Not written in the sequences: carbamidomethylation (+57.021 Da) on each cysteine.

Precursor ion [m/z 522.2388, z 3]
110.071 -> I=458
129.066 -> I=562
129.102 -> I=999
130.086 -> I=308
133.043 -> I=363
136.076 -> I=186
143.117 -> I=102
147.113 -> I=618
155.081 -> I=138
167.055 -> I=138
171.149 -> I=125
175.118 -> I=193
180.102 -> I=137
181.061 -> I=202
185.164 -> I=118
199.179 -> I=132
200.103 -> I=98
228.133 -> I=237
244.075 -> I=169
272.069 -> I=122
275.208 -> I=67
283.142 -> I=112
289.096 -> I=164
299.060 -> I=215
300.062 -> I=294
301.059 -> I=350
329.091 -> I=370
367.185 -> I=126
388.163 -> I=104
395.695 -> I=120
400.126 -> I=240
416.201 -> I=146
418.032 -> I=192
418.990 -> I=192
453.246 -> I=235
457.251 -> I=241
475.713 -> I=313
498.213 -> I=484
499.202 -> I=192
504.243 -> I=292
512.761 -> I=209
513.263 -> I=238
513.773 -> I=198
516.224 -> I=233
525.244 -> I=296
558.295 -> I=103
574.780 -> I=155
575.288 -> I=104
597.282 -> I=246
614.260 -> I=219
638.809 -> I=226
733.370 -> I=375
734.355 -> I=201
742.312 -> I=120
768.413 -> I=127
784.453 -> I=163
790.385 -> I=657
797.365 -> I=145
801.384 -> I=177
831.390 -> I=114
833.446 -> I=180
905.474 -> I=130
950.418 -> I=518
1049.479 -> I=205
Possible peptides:
1) QCGAVVCGPCSNKK (confidence 99%)
Modified residues: only the fixed ones
Molecular formula: C61H105N21O21S3
Theoretical neutral mass: 1563.6956 Da
Matched intensity: 51%
Bond coverage: 8 of 13
Precursor neutral mass: 1563.695 Da
Explained peaks:
110.071 -> I=458 (?)
129.066 -> I=562 (?)
129.102 -> I=999 (y1-H2O)
130.086 -> I=308 (y1-NH3)
133.043 -> I=363 (imm. C(cam))
136.076 -> I=186 (?)
143.117 -> I=102 (?)
147.113 -> I=618 (y1)
155.081 -> I=138 (?)
167.055 -> I=138 (?)
171.149 -> I=125 (?)
175.118 -> I=193 (?)
180.102 -> I=137 (?)
181.061 -> I=202 (?)
185.164 -> I=118 (?)
199.179 -> I=132 (?)
200.103 -> I=98 (?)
228.133 -> I=237 (int(GAV))
244.075 -> I=169 (?)
272.069 -> I=122 (b2-NH3)
275.208 -> I=67 (y2)
283.142 -> I=112 (?)
289.096 -> I=164 (b2)
299.060 -> I=215 (?)
300.062 -> I=294 (?)
301.059 -> I=350 (?)
329.091 -> I=370 (b3-NH3)
367.185 -> I=126 (y6^2)
388.163 -> I=104 (int(CGAV))
395.695 -> I=120 (y7^2)
400.126 -> I=240 (b4-NH3)
416.201 -> I=146 (?)
418.032 -> I=192 (?)
418.990 -> I=192 (?)
453.246 -> I=235 (?)
457.251 -> I=241 (?)
475.713 -> I=313 (y8^2)
498.213 -> I=484 (b5-H2O)
499.202 -> I=192 (b5-NH3)
504.243 -> I=292 (?)
512.761 -> I=209 (?)
513.263 -> I=238 (?)
513.773 -> I=198 (?)
516.224 -> I=233 (b5)
525.244 -> I=296 (y9^2)
558.295 -> I=103 (?)
574.780 -> I=155 (y10^2)
575.288 -> I=104 (?)
597.282 -> I=246 (b6-H2O)
614.260 -> I=219 (?)
638.809 -> I=226 (y12^2)
733.370 -> I=375 (y6)
734.355 -> I=201 (?)
742.312 -> I=120 (?)
768.413 -> I=127 (?)
784.453 -> I=163 (?)
790.385 -> I=657 (y7)
797.365 -> I=145 (?)
801.384 -> I=177 (?)
831.390 -> I=114 (?)
833.446 -> I=180 (?)
905.474 -> I=130 (?)
950.418 -> I=518 (y8)
1049.479 -> I=205 (y9)

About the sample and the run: The biological material was derived from Nasonia vitripennis. Digestion of the proteins employed trypsin. Data were collected on Q Exactive HF.